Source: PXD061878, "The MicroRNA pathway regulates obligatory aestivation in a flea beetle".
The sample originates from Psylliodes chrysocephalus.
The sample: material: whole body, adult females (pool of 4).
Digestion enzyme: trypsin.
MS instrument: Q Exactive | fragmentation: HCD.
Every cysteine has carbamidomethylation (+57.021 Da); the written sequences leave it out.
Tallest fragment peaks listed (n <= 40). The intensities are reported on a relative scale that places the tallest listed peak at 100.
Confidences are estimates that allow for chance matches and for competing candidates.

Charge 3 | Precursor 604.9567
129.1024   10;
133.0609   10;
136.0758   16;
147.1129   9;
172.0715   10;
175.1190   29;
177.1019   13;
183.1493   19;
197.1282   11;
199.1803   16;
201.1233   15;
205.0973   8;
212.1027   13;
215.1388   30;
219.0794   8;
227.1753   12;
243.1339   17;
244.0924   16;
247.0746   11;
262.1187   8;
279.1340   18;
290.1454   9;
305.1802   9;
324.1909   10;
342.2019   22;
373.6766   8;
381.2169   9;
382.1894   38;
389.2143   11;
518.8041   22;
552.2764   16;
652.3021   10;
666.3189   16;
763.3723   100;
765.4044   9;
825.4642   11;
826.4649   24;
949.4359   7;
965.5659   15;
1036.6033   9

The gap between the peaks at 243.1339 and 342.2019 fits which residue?
The residue matching the gap of 99.0680 is valine (V), residue mass 99.0684.

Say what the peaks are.
763.3723 = y6, 382.1894 = y6++, 215.1388 = a2, 175.1190 = y1, 342.2019 = b3, 243.1339 = b2, 666.3189 = y5, 552.2764 = y4, 136.0758 = imm Y, 212.1027 = int(PN), 177.1019 = int(GF-CO), 389.2143 = y3, 172.0715 = int(NG), 324.1909 = b3-H2O, 290.1454 = y2, 381.2169 = b4-H2O, 205.0973 = int(GF), 373.6766 = y6-NH3++, 262.1187 = int(FN), 949.4359 = y8

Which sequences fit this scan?
EIVGFGFNGEPNYVDR
Probability correct: 0.99
Next best: none found